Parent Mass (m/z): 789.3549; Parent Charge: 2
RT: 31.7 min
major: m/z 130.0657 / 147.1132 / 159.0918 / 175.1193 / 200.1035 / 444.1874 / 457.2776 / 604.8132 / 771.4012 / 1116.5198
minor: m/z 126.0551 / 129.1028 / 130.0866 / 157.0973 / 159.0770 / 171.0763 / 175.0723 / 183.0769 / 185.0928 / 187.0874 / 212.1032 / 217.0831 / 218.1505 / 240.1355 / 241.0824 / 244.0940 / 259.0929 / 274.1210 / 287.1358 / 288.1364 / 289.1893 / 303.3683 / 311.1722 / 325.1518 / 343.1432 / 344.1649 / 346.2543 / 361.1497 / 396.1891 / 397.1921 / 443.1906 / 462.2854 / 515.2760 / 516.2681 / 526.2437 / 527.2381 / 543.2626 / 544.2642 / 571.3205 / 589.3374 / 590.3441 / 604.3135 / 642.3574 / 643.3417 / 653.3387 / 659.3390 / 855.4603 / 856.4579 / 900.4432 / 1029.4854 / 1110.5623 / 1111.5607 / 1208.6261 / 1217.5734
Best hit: SSWTSEEEANPAAAK - very strong
PTMs: none
Molecular formula: C66H100N18O27
Theoretical neutral mass: 1576.7005 Da
Mass error: -3.3 ppm
Bonds covered: 12 of 14
Precursor neutral mass: 1576.695 Da
Order not shown by the fragments: P11-A12
Fragment matches:
* 129.1028 = y_1-H2O
* 130.0866 = y_1-NH3
* 147.1132 = y_1
* 159.0918 = immonium W
* 175.0723 = b_2
* 212.1032 = internal-NP
* 217.0831 = internal-SE
* 218.1505 = y_2
* 240.1355 = internal-PAA
* 241.0824 = internal-EE-H2O
* 259.0929 = internal-EE
* 274.1210 = internal-SW
* 288.1364 = internal-WT
* 289.1893 = y_3
* 311.1722 = internal-PAAA
* 343.1432 = b_3-H2O
* 361.1497 = b_3
* 444.1874 = b_4-H2O
* 457.2776 = y_5
* 571.3205 = y_6
* 642.3574 = y_7
* 771.4012 = y_8
* 900.4432 = y_9
* 1029.4854 = y_10
* 1116.5198 = y_11
* 1217.5734 = y_12

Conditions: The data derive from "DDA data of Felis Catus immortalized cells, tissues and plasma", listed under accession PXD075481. The sample analysed here came from Felis catus. Sample details: material: brain tissue; health: healthy. Enzyme used for proteolysis: trypsin. Run on Q Exactive HF, fragmented with HCD.